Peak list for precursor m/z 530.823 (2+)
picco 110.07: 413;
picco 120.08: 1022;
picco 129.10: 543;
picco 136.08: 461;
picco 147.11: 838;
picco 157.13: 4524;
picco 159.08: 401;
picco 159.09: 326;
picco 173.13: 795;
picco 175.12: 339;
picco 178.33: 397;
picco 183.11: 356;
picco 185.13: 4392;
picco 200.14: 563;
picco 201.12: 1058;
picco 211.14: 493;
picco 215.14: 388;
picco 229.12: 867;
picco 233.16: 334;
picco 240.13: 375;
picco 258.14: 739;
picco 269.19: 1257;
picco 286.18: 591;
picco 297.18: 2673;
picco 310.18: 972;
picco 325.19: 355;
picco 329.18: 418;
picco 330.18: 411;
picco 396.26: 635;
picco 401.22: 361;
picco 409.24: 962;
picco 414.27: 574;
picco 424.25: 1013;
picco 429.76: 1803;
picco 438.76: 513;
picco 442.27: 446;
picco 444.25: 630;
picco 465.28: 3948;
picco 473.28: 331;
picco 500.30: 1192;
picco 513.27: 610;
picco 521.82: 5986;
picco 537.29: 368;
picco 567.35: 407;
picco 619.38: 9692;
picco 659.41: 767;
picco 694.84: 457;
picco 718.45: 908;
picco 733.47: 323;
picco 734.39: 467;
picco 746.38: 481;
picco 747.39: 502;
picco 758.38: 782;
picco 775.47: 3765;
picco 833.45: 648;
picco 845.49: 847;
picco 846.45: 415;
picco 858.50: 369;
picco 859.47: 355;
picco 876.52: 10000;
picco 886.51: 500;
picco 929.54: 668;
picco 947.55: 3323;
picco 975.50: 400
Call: LATGVPIVYK (secure)
PTMs: none | Molecular formula: C51H85N11O13 | Calculated monoisotopic mass: 1059.6328 Da | Share of listed intensity explained: 73% | Backbone bonds with an ion: 8 of 9 | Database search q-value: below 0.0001 | Precursor neutral mass: 1059.631 Da
Ion assignments: y_1 147.11 | y_2 310.18 | y_3 409.24 | y_5 619.38 | y_6 718.45 | y_7 775.47 | y_8 876.52 | y_8++ 438.76 | y_9 947.55 | b_2 185.13 | b_3 286.18 | b_5 442.27 | y_1-H2O 129.10 | y_8-H2O 858.50 | y_8-H2O++ 429.76 | y_9-H2O 929.54 | y_9-H2O++ 465.28 | b_4-H2O 325.19 | b_5-H2O 424.25 | b_8-H2O 733.47 | a_2 157.13 | a_5 414.27 | prec-H2O++ 521.82 | internal TG 159.08 | internal PI 211.14 | internal TGV-H2O 240.13 | internal TGV 258.14 | internal ATGV 329.18 | internal PIVY 473.28 | imm. Y 136.08

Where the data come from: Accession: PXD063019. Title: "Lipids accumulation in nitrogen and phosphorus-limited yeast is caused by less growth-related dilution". The study's record names Yarrowia lipolytica and Rhodotorula toruloides. The protein sample was treated with trypsin for digestion. For these spectra the fragmentation method was HCD.